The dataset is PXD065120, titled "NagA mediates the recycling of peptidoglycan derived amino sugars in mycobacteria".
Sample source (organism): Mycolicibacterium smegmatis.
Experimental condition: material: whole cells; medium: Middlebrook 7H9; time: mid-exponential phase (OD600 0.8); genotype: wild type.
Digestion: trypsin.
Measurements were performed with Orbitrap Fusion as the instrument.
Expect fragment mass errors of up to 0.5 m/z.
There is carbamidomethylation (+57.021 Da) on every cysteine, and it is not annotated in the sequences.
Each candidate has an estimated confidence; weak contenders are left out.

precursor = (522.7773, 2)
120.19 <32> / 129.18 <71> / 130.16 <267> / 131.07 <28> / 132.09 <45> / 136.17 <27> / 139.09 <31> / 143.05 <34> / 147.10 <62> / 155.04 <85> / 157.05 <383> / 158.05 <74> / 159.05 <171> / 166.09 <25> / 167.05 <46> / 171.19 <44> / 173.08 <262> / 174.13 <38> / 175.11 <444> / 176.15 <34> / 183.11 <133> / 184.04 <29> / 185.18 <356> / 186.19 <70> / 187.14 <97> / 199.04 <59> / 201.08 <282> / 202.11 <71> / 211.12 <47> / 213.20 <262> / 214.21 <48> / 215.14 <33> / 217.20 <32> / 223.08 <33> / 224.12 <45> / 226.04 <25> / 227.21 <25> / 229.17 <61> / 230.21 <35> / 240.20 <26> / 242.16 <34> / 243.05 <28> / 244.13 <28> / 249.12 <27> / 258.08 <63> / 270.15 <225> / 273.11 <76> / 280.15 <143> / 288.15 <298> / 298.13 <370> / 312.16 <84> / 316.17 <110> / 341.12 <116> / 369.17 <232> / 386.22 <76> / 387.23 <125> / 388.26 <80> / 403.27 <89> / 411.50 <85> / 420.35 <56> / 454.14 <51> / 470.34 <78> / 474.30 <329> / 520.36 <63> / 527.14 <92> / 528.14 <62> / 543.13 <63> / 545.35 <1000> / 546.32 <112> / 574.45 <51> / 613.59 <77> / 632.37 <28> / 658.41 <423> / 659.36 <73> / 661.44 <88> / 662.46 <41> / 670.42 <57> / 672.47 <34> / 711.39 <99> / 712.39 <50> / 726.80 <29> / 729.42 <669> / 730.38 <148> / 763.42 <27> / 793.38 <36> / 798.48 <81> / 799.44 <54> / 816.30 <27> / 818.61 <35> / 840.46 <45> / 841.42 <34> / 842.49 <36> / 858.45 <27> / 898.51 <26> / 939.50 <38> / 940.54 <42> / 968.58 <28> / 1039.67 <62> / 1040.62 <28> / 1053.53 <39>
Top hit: EWAIAALDR
Confidence in the match: 98%
PTMs: none
Molecular formula: C47H73N13O14
Monoisotopic mass: 1043.5400 Da
Explained intensity: 49%
Bonds covered: 6 of 8
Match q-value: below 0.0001
Protein: Short chain dehydrogenase (MSMEG_1114, A0QRH0)
Residues: 18-26
Observed mass: 1043.540 Da
Order taken from the database: E1-W2, L7-D8
What each peak is: 157.05 y1-H2O, 159.05 W immonium, 175.11 y1, 288.15 a2, 298.13 b2-H2O, 316.17 b2, 369.17 b3-H2O, 386.22 y3-NH3, 387.23 b3, 403.27 y3, 474.30 y4, 545.35 y5, 546.32 y5 M+1, 658.41 y6, 659.36 y6 M+1, 711.39 y7-H2O, 729.42 y7, 730.38 y7 M+1, 842.49 a8, 898.51 y8-NH3